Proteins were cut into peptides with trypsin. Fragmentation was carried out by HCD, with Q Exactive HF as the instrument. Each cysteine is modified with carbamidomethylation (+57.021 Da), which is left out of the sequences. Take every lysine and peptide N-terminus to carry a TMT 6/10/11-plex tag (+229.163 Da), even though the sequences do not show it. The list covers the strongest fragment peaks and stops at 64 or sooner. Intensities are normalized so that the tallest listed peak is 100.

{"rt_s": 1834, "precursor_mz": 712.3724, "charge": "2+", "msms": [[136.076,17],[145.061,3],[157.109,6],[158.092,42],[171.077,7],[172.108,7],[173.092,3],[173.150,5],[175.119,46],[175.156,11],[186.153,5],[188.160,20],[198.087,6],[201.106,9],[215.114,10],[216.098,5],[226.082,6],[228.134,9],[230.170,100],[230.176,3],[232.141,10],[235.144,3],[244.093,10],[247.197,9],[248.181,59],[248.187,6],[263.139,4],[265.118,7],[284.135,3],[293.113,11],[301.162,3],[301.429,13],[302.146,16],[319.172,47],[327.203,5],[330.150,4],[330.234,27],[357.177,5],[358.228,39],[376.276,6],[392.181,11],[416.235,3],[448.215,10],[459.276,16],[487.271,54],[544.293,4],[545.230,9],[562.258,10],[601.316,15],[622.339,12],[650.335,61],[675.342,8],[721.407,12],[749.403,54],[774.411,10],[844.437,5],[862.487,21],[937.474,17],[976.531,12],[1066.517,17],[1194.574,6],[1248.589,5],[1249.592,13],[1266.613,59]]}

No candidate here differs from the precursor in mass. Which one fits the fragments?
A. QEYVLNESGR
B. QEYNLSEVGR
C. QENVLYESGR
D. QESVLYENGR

QEYVLNESGR, choice A. Compare the matched b and y ions: 15 for A, 8 for B, 10 for C and 6 for D.

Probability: 99%
What each peak is: cleaved tag (230.17), b3 (650.34), b2 (487.27), b4 (749.40), y3 (319.17), y1 (175.12), y1-NH3 (158.09), b1 (358.23), a1 (330.23), b5 (862.49), y8 (937.47), immonium Y (136.08), y9 (1066.52), y3-NH3 (302.15), a2 (459.28), a4 (721.41), a3 (622.34), b6 (976.53), int(EYV) (392.18), int(EY) (293.11), int(NE) (244.09), y2 (232.14), y7 (774.41), y2-NH3 (215.11), y5 (562.26), y4 (448.22), y5-NH3 (545.23), int(LN) (228.13), y6 (675.34), int(EY-CO) (265.12), int(NE-H2O) (226.08), y1-H2O (157.11), int(LNE) (357.18), int(VLN) (327.20), int(NE-CO) (216.10), int(YV) (263.14), y3-H2O (301.16), int(YV-CO) (235.14), int(SG) (145.06)